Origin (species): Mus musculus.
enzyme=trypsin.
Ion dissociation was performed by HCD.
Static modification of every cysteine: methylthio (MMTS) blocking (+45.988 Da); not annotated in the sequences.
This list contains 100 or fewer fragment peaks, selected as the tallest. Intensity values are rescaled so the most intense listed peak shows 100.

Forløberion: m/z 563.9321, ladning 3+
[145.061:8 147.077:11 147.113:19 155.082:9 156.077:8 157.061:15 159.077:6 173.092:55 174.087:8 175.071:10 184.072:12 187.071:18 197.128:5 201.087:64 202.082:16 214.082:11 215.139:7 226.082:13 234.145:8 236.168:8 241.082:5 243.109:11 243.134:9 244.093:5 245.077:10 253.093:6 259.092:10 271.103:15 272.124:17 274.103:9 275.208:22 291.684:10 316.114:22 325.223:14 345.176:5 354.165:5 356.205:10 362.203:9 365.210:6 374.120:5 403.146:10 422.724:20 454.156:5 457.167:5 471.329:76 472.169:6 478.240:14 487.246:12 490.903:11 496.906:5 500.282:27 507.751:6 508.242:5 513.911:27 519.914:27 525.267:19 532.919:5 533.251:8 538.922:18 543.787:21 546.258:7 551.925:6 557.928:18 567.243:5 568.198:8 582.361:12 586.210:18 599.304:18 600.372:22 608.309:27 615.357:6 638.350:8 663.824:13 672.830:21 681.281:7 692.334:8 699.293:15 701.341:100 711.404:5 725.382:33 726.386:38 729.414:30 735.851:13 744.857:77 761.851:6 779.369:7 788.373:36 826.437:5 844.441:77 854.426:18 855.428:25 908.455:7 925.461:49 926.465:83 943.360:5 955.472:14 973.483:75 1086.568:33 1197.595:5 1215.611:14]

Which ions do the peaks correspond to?
147.11 [y1] | 275.21 [y2] | 471.33 [y4] | 236.17 [y4^2] | 600.37 [y5] | 729.41 [y6] | 365.21 [y6^2] | 844.44 [y7] | 422.72 [y7^2] | 973.48 [y8] | 487.25 [y8^2] | 1086.57 [y9] | 543.79 [y9^2] | 1215.61 [y10] | 608.31 [y10^2] | 672.83 [y11^2] | 701.34 [y12^2] | 744.86 [y13^2] | 496.91 [y13^3] | 788.37 [y14^2] | 202.08 [b3] | 582.36 [y5-H2O] | 291.68 [y5-H2O^2] | 711.40 [y6-H2O] | 356.21 [y6-H2O^2] | 826.44 [y7-H2O] | 955.47 [y8-H2O] | 478.24 [y8-H2O^2] | 1197.60 [y10-H2O] | 599.30 [y10-H2O^2] | 663.82 [y11-H2O^2] | 692.33 [y12-H2O^2] | 735.85 [y13-H2O^2] | 779.37 [y14-H2O^2] | 184.07 [b3-H2O] | 271.10 [b4-H2O] | 457.17 [b6-H2O] | 586.21 [b7-H2O] | 699.29 [b8-H2O] | 943.36 [b10-H2O] | 174.09 [a3] | 557.93 [prec-H2O^3] | 145.06 [GS internal] | 147.08 [SS-CO internal] | 157.06 [SS-H2O internal] | 159.08 [GE-CO internal] | 175.07 [SS internal] | 187.07 [GE internal] | 197.13 [PV internal] | 215.14 [EL-CO internal] | 241.08 [EE-H2O internal] | 243.13 [EL internal] | 245.08 [ED internal] | 259.09 [EE internal] | 274.10 [SGE internal] | 316.11 [GEE internal] | 325.22 [PVK internal] | 374.12 [EDE internal] | 403.15 [SGEE internal]

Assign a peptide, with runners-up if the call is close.
GGSSGEELEDEEPVKK, probability 99%
Likely interfering peptide: AEAESLYQSK [z=2] - 201.09 [b2] | 234.15 [y2] | 272.12 [b3] | 362.20 [y3] | 525.27 [y4] | 638.35 [y5] | 725.38 [y6] | 854.43 [y7] | 925.46 [y8]